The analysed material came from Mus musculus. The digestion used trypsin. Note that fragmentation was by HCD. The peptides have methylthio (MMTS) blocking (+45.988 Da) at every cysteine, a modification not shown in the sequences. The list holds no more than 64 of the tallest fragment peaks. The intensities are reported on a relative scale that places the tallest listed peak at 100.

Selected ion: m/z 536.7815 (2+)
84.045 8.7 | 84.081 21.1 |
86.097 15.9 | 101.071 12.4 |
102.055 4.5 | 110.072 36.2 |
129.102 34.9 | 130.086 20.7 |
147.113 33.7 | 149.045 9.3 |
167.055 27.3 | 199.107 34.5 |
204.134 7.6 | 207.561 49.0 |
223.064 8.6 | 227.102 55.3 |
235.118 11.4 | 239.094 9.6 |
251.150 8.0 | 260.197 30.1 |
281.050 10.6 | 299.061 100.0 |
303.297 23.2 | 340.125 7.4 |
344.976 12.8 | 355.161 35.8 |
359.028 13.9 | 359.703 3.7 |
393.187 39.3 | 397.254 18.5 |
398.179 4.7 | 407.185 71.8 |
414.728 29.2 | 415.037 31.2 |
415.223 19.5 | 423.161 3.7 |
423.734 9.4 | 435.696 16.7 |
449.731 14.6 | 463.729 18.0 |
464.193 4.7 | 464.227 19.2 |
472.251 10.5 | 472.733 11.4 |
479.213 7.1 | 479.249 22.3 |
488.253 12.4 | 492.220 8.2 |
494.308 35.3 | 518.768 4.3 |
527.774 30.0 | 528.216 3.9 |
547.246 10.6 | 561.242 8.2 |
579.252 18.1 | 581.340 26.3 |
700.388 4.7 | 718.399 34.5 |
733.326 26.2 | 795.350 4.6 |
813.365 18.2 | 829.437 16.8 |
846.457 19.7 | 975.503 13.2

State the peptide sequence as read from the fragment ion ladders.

For the precursor at m/z 536.7815 in charge state 2+, the neutral mass is 1071.548 Da.

y ions in order from the C-terminus, measured from water plus a proton (19.018):
y1 147.113: +128.095 = K
y2 260.197: +113.084 = L/I
y3 397.254: +137.057 = H
y4 494.308: +97.054 = P
y5 581.340: +87.032 = S
y6 718.399: +137.059 = H
y7 846.457: +128.058 = Q
y8 975.503: +129.046 = E
Final y -> MH+: 97.05 = P

b series read N-terminus first; origin at a proton (1.007):
b2 227.102: +226.095 = maybe E + P; order not shown
b3 355.161: +128.059 = Q
b4 492.220: +137.059 = H
b5 579.252: +87.032 = S
b7 813.365: +234.113 = maybe A + Y, or F + S, or H + P; order not shown
Subtract the last b ion from the whole peptide (MH+, less water): 241.18 = maybe K + L/I; order not shown

The spectrum is assigned to PEQHSPHLK, calculated mass 1071.546 Da. Note that the steps do not separate L from I.

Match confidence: 99%
Interpreted peaks: 147.113 -> y1, 260.197 -> y2, 397.254 -> y3, 494.308 -> y4, 581.340 -> y5, 718.399 -> y6, 359.703 -> y6²⁺, 846.457 -> y7, 423.734 -> y7²⁺, 975.503 -> y8, 488.253 -> y8²⁺, 227.102 -> b2, 355.161 -> b3, 492.220 -> b4, 579.252 -> b5, 813.365 -> b7, 407.185 -> b7²⁺, 463.729 -> b8²⁺, 129.102 -> y1-H2O, 130.086 -> y1-NH3, 700.388 -> y6-H2O, 829.437 -> y7-NH3, 414.728 -> y7-H2O²⁺, 415.223 -> y7-NH3²⁺, 479.249 -> y8-H2O²⁺, 561.242 -> b5-H2O, 795.350 -> b7-H2O, 398.179 -> b7-H2O²⁺, 199.107 -> a2, 464.227 -> a4, 527.774 -> precursor-H2O²⁺, 235.118 -> internal PH, 251.150 -> internal HL, 84.045 -> imm(E-H2O), 84.081 -> imm(K-NH3), 86.097 -> imm(L/I), 101.071 -> imm(Q), 102.055 -> imm(E), 110.072 -> imm(H)